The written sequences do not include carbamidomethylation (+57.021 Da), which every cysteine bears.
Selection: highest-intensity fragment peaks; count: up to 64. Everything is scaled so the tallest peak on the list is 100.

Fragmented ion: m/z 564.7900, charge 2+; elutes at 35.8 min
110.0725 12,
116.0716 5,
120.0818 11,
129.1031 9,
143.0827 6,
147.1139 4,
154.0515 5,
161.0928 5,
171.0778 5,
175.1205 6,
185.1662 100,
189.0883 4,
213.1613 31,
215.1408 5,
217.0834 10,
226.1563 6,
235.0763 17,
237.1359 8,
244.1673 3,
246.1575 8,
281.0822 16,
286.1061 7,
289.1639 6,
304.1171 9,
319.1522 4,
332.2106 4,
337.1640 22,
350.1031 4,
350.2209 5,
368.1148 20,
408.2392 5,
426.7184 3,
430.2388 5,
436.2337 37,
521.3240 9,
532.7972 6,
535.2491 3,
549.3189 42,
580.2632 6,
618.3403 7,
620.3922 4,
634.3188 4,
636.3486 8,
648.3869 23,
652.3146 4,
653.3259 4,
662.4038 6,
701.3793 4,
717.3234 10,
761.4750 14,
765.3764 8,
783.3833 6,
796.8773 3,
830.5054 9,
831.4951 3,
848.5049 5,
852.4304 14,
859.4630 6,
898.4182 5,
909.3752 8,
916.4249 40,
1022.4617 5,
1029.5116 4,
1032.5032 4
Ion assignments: 110.0725 [imm(H)], 185.1662 [a2], 213.1613 [b2], 217.0834 [y2-CH4SO], 235.0763 [internal SM(ox)], 237.1359 [internal HV], 281.0822 [y2], 304.1171 [y3-CH4SO], 337.1640 [internal AQH], 350.1031 [y3-H2O], 350.2209 [internal HVL], 368.1148 [y3], 436.2337 [internal AQHV], 521.3240 [a5], 532.7972 [precursor-CH4SO²⁺], 549.3189 [b5], 580.2632 [y5], 620.3922 [a6], 648.3869 [b6], 653.3259 [y6-CH4SO], 717.3234 [y6], 761.4750 [b7], 848.5049 [b8], 852.4304 [y8-CH4SO], 898.4182 [y8-H2O], 916.4249 [y8], 1029.5116 [y9]
Shortlist:
#1 VIAQHVLSM(ox)D	very likely, 90%
Elemental formula: C48H81N13O16S
Theoretical neutral mass: 1127.5645 Da
Error: +0.8 ppm
Intensity explained: 70%
Bond coverage: 7 of 9
Source protein: Breast cancer anti-estrogen resistance protein 3 (BCAR3, O75815)
Location: 551-560
Species: Homo sapiens

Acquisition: Sample from Homo sapiens. The spectra were recorded with HCD fragmentation.